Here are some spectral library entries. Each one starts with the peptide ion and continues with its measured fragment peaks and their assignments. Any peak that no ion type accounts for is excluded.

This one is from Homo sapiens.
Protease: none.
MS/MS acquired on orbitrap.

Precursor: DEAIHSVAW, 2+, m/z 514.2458
ion at 159.0920, 6493 [W immonium] / ion at 205.0976, 9999 [y_1]
ion at 217.0824, 4739 [a_2] / ion at 245.0774, 3680 [b_2]
ion at 276.1333, 1488 [y_2] / ion at 316.1142, 2825 [b_3]
ion at 322.1879, 1589 [int. AIH] / ion at 324.1667, 893 [int. HSV]
ion at 338.1820, 587 [int. IHS] / ion at 395.2043, 1238 [int. HSVA]
ion at 409.2208, 1264 [int. AIHS] / ion at 429.1992, 639 [b_4]
ion at 538.2615, 1181 [a_5] / ion at 566.2578, 2940 [b_5]
ion at 599.2949, 659 [y_5] / ion at 625.2921, 567 [a_6]
ion at 635.2783, 3713 [b_6-H2O] / ion at 653.2907, 3888 [b_6]
ion at 734.3494, 2147 [b_7-H2O] / ion at 752.3572, 552 [b_7]
ion at 823.3947, 489 [b_8]
Conf.: very strong

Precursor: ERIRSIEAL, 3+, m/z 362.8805
ion at 84.0449, 171 [E-H2O immonium] / ion at 86.0970, 3396 [L/I immonium]
ion at 102.0554, 248 [a_1] / ion at 132.1021, 1615 [y_1]
ion at 203.1391, 183 [y_2] / ion at 321.6882, 123 [b_5(2+)]
ion at 727.4567, 476 [a_6] / ion at 755.4510, 933 [b_6]
ion at 856.4993, 2666 [a_7] / ion at 866.4839, 377 [b_7-H2O]
ion at 884.4938, 9999 [b_7] / ion at 927.5364, 3796 [a_8]
ion at 937.5201, 302 [b_8-H2O] / ion at 955.5311, 3203 [b_8]
Conf.: very strong

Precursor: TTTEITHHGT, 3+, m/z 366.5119
ion at 120.0658, 1554 [y_1] / ion at 159.0768, 3312 [y_2-H2O]
ion at 175.1082, 7957 [a_2] / ion at 177.0873, 613 [y_2]
ion at 185.0925, 5108 [b_2-H2O] / ion at 195.0883, 2557 [int. HG]
ion at 197.1291, 1324 [int. IT-H2O] / ion at 203.1031, 9999 [b_2]
ion at 213.0893, 811 [int. TE-H2O] / ion at 215.1397, 1620 [int. IT]
ion at 231.0981, 5059 [int. TE] / ion at 239.1146, 1389 [int. TH]
ion at 275.1257, 3010 [int. HH] / ion at 296.1389, 1873 [y_3-H2O]
ion at 314.1480, 9100 [y_3] / ion at 332.1463, 917 [int. TTE]
ion at 334.1878, 597 [int. ITH-H2O] / ion at 352.1987, 1349 [int. ITH]
ion at 358.1635, 1151 [int. THH-H2O] / ion at 376.1737, 2447 [int. THH]
ion at 397.6943, 700 [y_7(2+)] / ion at 433.1940, 1428 [b_4]
ion at 451.2058, 3660 [y_4] / ion at 481.2414, 1157 [int. EITH]
ion at 489.2579, 1279 [int. ITHH] / ion at 534.2419, 1480 [y_5-H2O]
ion at 546.2773, 979 [b_5] / ion at 552.2535, 5124 [y_5]
ion at 647.3250, 1563 [b_6] / ion at 665.3373, 4678 [y_6]
ion at 776.3702, 4730 [y_7-H2O] / ion at 794.3807, 2559 [y_7]
ion at 895.4327, 1080 [y_8]
Conf.: very strong

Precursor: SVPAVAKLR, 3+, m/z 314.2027
ion at 159.1132, 9999 [a_2] / ion at 169.0975, 3208 [b_2-H2O]
ion at 175.1197, 1821 [y_1] / ion at 187.1081, 1039 [b_2]
ion at 200.1395, 556 [y_3-NH3(2+)] / ion at 268.1656, 1110 [int. VPA]
ion at 288.2038, 749 [y_2] / ion at 339.2019, 135 [int. PAVA]
ion at 375.2355, 210 [b_8-NH3(2+)] / ion at 399.2726, 283 [y_3-NH3]
ion at 412.2927, 154 [int. VAKL] / ion at 416.2991, 994 [y_3]
ion at 470.3087, 476 [y_4-NH3] / ion at 487.3363, 5063 [y_4]
ion at 569.3771, 511 [y_5-NH3] / ion at 586.4050, 6528 [y_5]
ion at 640.4156, 556 [y_6-NH3] / ion at 657.4424, 9911 [y_6]
ion at 754.4952, 1605 [y_7]
Conf.: very strong